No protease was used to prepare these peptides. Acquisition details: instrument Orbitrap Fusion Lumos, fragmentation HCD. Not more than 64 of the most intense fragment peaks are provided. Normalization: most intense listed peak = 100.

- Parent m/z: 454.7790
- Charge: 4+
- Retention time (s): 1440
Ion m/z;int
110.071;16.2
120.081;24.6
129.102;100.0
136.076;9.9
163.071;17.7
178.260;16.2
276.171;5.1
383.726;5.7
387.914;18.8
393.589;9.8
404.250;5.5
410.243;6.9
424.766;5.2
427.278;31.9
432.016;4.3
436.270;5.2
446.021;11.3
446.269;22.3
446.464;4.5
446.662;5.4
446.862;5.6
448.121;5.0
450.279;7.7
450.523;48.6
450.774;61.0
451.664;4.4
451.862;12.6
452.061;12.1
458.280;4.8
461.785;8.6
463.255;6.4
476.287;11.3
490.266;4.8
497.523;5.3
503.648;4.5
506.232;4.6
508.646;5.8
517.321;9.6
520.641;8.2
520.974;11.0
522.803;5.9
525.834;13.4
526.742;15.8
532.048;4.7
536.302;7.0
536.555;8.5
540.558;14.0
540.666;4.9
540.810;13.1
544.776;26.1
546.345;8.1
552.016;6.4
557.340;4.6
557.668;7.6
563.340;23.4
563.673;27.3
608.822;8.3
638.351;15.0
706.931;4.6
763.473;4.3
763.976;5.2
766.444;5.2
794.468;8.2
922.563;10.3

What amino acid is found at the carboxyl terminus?
G, glycine.

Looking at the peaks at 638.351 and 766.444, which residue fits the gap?
Subtraction gives 128.093, which matches the residue mass of lysine (K) (128.095).

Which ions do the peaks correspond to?
ion	m/z
y2 +SG	163.071
y4 +KL	404.250
y6 +SF	638.351
y7 +K	766.444
y7(2+)	383.726
y13(3+)	520.641
y14(3+) +K	563.340
b2(2+) +KK	129.102
b7	922.563
b7(2+)	461.785
b8(2+) +K	525.834
b9(3+) +K	393.589
b11(2+) +SF	706.931
b13(3+) +KL	552.016
b8-NH3(2+)	517.321
prec-H2O(4+)	450.279
prec-NH3(4+)	450.523
internal SFKL	476.287
immonium F	120.081
prec-NH3(4+)+i	450.774
y13(3+)+i	520.974
y14(3+)+i	563.673

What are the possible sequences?
1) KKKRFSFKKSFKLSG | 99%

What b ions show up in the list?
b2, b7, b8, b9, b11 and b13.

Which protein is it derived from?
Myristoylated alanine-rich C-kinase substrate (MARCKS, P29966), residues 154 to 168.

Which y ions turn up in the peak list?
y2, y4, y6, y7, y13 and y14.

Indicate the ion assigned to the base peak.
Ion: b2(2+). m/z: 129.102. Corresponds to the first 2 residues (KK), charge 2+.